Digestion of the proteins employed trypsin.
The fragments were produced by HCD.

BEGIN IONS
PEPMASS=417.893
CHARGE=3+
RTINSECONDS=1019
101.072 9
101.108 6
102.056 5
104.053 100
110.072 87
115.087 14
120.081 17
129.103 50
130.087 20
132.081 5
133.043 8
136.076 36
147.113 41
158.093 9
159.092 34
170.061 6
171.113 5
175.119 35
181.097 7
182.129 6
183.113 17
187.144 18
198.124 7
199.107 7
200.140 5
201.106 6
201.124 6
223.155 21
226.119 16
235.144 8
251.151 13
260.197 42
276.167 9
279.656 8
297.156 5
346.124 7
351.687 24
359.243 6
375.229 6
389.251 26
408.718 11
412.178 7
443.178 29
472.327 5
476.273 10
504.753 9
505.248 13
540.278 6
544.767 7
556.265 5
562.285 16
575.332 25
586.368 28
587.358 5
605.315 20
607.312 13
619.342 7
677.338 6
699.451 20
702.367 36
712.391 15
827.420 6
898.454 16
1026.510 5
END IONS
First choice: KPQADHWLTR
Probability correct: 99%
Mods: none
Molecular formula: C56H86N18O15
Theoretical neutral mass: 1250.6520 Da
Matched intensity: 32%
Cleavages seen: 9 of 9
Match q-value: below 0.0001
Observed mass: 1250.657 Da
Order not shown by the fragments: none
Annotated peaks: 101.072 immonium Q | 101.108 a_1 | 110.072 immonium H | 158.093 y_1-NH3 | 159.092 immonium W | 175.119 y_1 | 276.167 y_2 | 279.656 y_4-NH3^2+ | 297.156 internal-PQA | 389.251 y_3 | 504.753 y_8-H2O^2+ | 505.248 y_8-NH3^2+ | 540.278 b_5 | 562.285 y_9^2+ | 575.332 y_4 | 677.338 b_6 | 712.391 y_5 | 827.420 y_6 | 898.454 y_7 | 1026.510 y_8